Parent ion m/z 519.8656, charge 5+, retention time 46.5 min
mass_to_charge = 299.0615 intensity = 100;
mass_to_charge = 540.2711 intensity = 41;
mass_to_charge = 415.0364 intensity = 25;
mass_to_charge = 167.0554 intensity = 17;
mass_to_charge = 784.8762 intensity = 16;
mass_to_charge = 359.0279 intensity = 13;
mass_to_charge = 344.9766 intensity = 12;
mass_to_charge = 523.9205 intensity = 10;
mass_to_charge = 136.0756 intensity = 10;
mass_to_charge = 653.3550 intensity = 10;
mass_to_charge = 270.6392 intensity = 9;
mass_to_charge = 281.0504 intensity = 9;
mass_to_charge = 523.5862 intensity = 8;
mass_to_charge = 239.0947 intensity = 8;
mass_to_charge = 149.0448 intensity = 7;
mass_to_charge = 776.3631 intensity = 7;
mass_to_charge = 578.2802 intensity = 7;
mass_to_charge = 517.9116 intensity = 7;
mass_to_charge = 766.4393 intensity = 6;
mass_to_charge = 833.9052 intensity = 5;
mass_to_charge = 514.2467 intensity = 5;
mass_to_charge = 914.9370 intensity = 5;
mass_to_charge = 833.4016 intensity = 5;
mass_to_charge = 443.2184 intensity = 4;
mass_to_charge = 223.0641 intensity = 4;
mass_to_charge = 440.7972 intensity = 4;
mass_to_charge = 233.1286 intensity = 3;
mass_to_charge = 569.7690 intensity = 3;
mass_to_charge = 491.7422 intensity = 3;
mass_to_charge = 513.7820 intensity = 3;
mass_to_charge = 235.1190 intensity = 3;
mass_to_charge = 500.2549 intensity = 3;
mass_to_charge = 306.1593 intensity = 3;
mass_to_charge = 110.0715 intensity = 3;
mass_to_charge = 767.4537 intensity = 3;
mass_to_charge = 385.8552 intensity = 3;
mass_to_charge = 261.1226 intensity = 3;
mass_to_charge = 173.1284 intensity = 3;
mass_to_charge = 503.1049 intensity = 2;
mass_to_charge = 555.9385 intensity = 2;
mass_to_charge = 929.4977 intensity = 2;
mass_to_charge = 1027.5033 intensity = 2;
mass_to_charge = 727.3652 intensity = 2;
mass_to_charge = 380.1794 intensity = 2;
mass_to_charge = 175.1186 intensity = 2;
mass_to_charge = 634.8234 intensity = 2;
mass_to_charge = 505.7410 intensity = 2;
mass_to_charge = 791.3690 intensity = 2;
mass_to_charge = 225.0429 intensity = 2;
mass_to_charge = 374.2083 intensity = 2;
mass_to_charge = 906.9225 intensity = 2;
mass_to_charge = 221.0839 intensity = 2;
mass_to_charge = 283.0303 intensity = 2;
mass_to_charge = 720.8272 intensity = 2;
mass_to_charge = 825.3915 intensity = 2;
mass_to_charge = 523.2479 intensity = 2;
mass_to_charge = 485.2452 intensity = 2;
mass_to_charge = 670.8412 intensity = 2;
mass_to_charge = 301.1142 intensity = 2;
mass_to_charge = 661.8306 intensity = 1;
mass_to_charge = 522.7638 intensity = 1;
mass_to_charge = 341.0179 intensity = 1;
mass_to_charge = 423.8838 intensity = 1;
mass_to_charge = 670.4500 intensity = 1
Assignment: KEDRFDVHQLANDPYLLPHMR with an M+1 precursor
Probability: 90%
Intensity explained: 43%
Bond coverage: 13 of 20
Protein match: Serine/threonine-protein kinase tousled-like 1 (TLK1, Q9UKI8)
Position in protein: 719-739
Taxon: Homo sapiens
Order not fixed by the main ion series: K1-D6, V7-H8, A11-N12
Identified fragments: 540.2711 y4; 784.8762 b13++; 523.9205 b13+++ isotope; 136.0756 imm Y; 653.3550 y5; 270.6392 y4++; 523.5862 b13+++; 776.3631 b13-NH3++; 578.2802 b9++; 766.4393 y6; 833.9052 b14++ isotope; 514.2467 b8++; 914.9370 b15++; 833.4016 b14++; 443.2184 y3; 569.7690 b9-NH3++; 513.7820 y8++; 306.1593 y2; 110.0715 imm H; 385.8552 b9+++; 555.9385 b14+++; 929.4977 y7; 1027.5033 b8; 727.3652 b12++; 175.1186 y1; 634.8234 b10++; 505.7410 b8-NH3++; 791.3690 b6; 374.2083 int PYL; 523.2479 y4-NH3; 485.2452 b12+++; 301.1142 int AND; 661.8306 b11-NH3++

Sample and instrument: The sample was obtained from Homo sapiens. The protein sample was treated with trypsin for digestion. Fragmentation type: HCD.